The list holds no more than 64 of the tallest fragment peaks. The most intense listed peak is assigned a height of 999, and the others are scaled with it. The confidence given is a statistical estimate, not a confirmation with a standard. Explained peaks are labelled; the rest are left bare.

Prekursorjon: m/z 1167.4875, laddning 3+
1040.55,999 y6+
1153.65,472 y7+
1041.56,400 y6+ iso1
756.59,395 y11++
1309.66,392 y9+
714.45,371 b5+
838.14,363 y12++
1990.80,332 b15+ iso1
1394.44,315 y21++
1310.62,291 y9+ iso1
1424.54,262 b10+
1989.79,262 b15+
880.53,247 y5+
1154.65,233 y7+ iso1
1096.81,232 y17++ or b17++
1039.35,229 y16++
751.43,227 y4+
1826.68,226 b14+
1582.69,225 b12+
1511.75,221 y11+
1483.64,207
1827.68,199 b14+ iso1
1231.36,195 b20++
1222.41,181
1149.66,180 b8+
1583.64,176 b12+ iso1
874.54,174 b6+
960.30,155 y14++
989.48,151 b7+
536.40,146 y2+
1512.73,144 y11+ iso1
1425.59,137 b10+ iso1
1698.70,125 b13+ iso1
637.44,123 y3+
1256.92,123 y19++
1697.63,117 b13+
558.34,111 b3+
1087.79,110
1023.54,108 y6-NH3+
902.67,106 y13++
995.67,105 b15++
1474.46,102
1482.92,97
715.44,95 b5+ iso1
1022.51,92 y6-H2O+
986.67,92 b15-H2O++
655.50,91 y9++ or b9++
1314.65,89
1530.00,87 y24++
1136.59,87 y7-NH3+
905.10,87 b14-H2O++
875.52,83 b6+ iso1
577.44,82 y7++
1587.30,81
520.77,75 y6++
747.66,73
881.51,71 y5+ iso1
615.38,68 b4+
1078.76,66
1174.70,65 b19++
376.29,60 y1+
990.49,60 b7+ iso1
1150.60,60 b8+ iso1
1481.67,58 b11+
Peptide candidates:
1. [+229.1629]-VNDGVC[+57.0215]DC[+57.0215]C[+57.0215]DGTDEYN[+0.9840]SGVIC[+57.0215]ENTC[+57.0215]K[+229.1629] (good, 85%)
Formula: C132[13C]8H220N36[15N]2O56S5 | Calculated monoisotopic mass: 3499.4348 Da | Mass error: +1.7 ppm | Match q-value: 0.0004 | Protein match: Glucosidase 2 subunit beta (PRKCSH, P14314) | Organism: Homo sapiens | Measured neutral mass: 3499.441 Da

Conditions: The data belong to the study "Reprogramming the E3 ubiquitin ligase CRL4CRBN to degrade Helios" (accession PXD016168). The sample was prepared from Homo sapiens. Experimental condition: run type: fraction series; strain: Jurkat; material: cells; health: T-cell acute lymphoblastic leukemia cell line; time: 4 hours; tmt channels: vehicle (DMSO) x3, ALV1 1 µM, ALV2 1 µM; fraction: 11. Proteolysis was carried out with trypsin. Instrument used: Orbitrap Fusion Lumos. Fragmentation used: CID. Fragment masses are of low resolution, good to about 0.5 m/z.